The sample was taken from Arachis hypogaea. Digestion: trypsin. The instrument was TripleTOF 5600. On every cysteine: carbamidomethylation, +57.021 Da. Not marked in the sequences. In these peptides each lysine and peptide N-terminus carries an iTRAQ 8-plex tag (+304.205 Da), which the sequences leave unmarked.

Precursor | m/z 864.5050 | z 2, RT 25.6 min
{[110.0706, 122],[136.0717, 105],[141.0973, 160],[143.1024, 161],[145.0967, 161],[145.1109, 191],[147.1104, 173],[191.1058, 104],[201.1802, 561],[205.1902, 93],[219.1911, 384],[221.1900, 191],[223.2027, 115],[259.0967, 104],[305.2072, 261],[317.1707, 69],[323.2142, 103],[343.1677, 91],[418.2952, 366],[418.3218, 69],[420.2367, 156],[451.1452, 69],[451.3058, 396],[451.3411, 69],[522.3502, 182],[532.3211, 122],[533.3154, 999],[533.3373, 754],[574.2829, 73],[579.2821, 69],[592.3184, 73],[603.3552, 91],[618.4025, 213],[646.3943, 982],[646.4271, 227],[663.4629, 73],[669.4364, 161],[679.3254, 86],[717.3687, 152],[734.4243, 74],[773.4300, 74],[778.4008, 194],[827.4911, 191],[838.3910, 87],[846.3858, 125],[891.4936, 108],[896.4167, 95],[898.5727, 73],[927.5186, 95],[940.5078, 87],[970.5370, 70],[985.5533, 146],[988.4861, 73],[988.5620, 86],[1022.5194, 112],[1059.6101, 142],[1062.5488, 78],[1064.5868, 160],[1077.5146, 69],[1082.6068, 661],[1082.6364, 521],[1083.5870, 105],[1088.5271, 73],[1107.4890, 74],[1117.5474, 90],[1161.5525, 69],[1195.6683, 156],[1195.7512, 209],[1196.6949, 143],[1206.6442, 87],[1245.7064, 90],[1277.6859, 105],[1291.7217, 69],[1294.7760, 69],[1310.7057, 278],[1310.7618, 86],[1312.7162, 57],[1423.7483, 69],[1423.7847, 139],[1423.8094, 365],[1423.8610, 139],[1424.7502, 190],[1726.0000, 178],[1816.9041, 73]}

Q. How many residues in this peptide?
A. Peptide length = 11 residues.

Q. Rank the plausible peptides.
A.
1. LDIPSASAFAK (confidence 0.99)

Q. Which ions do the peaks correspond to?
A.
- y1, 451.3058
- y2, 522.3502
- y3, 669.4364
- y5, 827.4911
- y7, 985.5533
- y8, 1082.6068
- y9, 1195.6683
- y10, 1310.7057
- b1, 418.2952
- b2, 533.3154
- b3, 646.3943
- b7, 988.5620
- b8, 1059.6101
- b9, 1206.6442
- b10, 1277.6859
- y8-H2O, 1064.5868
- b7-H2O, 970.5370
- a3, 618.4025

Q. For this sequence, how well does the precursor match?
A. The calculated m/z equals 864.5112; accordingly, the error equals -7.2 ppm.

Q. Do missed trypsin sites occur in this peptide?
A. Missed sites: 0.